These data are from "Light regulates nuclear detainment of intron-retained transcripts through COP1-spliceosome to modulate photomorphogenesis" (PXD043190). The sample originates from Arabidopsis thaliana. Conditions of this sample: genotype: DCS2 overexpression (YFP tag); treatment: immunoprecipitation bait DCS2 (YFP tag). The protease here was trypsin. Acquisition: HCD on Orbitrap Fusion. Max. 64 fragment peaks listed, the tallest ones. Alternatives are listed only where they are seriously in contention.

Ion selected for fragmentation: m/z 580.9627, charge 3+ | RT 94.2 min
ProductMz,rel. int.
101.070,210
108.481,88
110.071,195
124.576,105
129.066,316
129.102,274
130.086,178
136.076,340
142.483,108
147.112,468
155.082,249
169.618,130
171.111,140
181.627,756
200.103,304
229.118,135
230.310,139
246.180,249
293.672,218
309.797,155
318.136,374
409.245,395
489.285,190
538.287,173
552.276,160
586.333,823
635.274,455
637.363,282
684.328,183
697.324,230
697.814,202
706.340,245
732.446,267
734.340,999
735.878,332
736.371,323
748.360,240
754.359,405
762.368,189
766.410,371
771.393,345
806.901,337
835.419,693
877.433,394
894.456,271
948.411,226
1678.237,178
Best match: AGAANLDVIQEVEYVK, carrying a sodium ion in place of a proton (+21.982 Da) at an undetermined site - probable
Precursor neutral mass: 1739.866 Da
Peak identities: 101.070 -> a2, 129.066 -> b2, 129.102 -> y1-18, 130.086 -> y1-17, 136.076 -> Imm-Y, 147.112 -> y1, 200.103 -> b3, 229.118 -> EV internal, 246.180 -> y2, 409.245 -> y3, 538.287 -> y4, 635.274 -> b7, 734.340 -> b8, 735.878 -> y12^2+, 771.393 -> y13^2+, 835.419 -> y15^2+, 877.433 -> y7-17, 894.456 -> y7